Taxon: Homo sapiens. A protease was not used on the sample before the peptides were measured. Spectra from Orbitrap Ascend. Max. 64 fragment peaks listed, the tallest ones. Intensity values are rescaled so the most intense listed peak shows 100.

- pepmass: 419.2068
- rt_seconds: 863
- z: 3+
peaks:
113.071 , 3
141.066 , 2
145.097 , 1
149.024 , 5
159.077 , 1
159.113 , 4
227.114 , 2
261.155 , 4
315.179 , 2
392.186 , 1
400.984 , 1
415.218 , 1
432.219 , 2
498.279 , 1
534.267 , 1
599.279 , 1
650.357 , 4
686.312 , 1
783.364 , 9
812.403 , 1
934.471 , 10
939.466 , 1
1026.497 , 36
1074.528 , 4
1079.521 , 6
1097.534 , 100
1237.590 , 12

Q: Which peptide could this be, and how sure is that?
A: GTASRPSSSRSY 99%

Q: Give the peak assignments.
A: y10 at 1097.534, y9 at 1026.497, y7 at 783.364, y10-H2O at 1079.521, b11 at 1074.528, internal ASR at 315.179, b2-H2O at 141.066, y6 at 686.312, b2 at 159.077, y5 at 599.279, y8 at 939.466, y7++ at 392.186

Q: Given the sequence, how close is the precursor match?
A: Calculated m/z 419.2057 implies an error of +2.6 ppm.